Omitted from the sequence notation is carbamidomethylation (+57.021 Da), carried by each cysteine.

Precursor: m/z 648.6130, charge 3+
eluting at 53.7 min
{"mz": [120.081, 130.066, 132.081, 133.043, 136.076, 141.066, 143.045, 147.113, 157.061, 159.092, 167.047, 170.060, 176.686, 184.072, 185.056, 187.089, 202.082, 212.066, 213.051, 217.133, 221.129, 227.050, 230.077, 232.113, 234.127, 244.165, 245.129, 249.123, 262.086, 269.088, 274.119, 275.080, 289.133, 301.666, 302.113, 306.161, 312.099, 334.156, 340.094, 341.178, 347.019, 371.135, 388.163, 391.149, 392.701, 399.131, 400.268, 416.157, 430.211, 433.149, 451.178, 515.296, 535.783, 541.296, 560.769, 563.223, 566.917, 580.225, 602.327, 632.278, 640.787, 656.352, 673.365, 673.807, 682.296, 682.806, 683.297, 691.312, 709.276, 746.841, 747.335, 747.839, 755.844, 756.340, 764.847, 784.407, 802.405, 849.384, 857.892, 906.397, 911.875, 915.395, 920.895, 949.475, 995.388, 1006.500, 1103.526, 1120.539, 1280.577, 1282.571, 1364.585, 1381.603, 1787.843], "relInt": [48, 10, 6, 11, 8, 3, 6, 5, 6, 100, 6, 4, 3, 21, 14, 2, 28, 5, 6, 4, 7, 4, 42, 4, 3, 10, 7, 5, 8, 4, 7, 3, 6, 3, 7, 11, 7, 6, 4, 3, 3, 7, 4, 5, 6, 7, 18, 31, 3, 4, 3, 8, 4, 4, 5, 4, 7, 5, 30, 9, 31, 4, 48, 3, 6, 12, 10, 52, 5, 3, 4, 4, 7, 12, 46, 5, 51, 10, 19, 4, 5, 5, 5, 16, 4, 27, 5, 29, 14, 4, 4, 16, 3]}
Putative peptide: NDWFTCNGFEASDRPK (prob. 0.99)
Modifications: only the fixed ones
Formula: C84H118N24O28S
Matched intensity: 78%
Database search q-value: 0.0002
Neutral mass: 1942.817 Da
Peak identities:
- 147.113: y1
- 244.165: y2
- 400.268: y3
- 515.296: y4
- 602.327: y5
- 301.666: y5++
- 673.365: y6
- 802.405: y7
- 949.475: y8
- 1006.500: y9
- 1120.539: y10
- 560.769: y10++
- 1280.577: y11
- 640.787: y11++
- 1381.603: y12
- 691.312: y12++
- 764.847: y13++
- 857.892: y14++
- 915.395: y15++
- 230.077: b2
- 416.157: b3
- 563.223: b4
- 392.701: y7-H2O++
- 1103.526: y10-NH3
- 632.278: y11-NH3++
- 1364.585: y12-NH3
- 682.806: y12-NH3++
- 755.844: y13-H2O++
- 756.340: y13-NH3++
- 849.384: y14-NH3++
- 906.397: y15-H2O++
- 212.066: b2-H2O
- 213.051: b2-NH3
- 399.131: b3-NH3
- 202.082: a2
- 388.163: a3
- 221.129: FT-CO internal
- 249.123: FT internal
- 262.086: TC internal
- 274.119: DW-CO internal
- 275.080: CN internal
- 302.113: DW internal
- 306.161: WF-CO internal
- 334.156: WF internal
- 433.149: TCNG internal
- 120.081: imm F
- 133.043: imm C(cam)
- 159.092: imm W

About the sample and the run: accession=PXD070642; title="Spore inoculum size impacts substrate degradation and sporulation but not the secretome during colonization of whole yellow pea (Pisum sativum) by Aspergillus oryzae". The study's record names Lathyrus oleraceus and Aspergillus oryzae RIB40. Sample details: material: aqueous extract of colonized pea; time: 7 days; medium: whole yellow pea (solid-state fermentation). Proteins were proteolysed with trypsin. The instrument used was Orbitrap Exploris 480.